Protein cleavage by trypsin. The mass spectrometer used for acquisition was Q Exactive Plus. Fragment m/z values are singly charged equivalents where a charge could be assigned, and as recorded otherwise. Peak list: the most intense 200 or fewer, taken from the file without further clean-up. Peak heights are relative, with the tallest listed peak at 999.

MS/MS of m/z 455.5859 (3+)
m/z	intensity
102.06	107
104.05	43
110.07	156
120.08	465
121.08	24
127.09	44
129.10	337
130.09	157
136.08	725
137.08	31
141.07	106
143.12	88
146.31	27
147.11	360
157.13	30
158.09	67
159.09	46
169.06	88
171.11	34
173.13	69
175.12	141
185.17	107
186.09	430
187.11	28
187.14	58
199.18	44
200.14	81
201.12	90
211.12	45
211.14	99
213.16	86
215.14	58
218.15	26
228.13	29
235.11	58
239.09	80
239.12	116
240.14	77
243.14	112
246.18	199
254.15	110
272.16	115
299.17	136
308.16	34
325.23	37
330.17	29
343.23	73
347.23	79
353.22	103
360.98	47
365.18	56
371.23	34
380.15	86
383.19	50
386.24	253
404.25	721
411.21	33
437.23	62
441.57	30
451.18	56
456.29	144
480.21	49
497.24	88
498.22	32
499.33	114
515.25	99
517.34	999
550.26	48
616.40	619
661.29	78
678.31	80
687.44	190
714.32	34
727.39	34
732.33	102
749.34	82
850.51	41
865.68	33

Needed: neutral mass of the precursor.
In daltons, 1363.736, from (m/z − 1.00728) × 3.

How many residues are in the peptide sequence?
Number of residues: 13.

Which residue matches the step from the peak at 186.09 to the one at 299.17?
A gap of 113.08 fits leucine or isoleucine (L/I), residue mass 113.08.

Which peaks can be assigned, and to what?
y_1 at 147.11; y_2 at 246.18; y_3 at 347.23; y_4 at 404.25; y_5 at 517.34; y_6 at 616.40; y_7 at 687.44; y_8 at 850.51; b_2 at 186.09; b_3 at 299.17; b_5 at 515.25; b_6 at 678.31; b_7 at 749.34; y_1-H2O at 129.10; y_1-NH3 at 130.09; y_4-H2O at 386.24; y_5-H2O at 499.33; b_2-NH3 at 169.06; b_4-NH3 at 383.19; b_5-H2O at 497.24; b_5-NH3 at 498.22; b_6-NH3 at 661.29; b_7-NH3 at 732.33; a_2 at 158.09; internal AV-CO at 143.12; internal AV at 171.11; internal TV-CO at 173.13; internal VL-CO at 185.17; internal IT-CO at 187.14; internal NI-CO at 200.14; internal TV at 201.12; internal VL at 213.16; internal IT at 215.14; internal NI at 228.13; internal YA at 235.11; internal LGT-H2O at 254.15; internal LGT at 272.16; internal ITD at 330.17; internal VLGT at 371.23; internal TDY at 380.15; internal TDYA at 451.18; immonium Y at 136.08; immonium Y+i at 137.08

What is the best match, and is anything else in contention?
1. ANITDYAVLGTVK 99%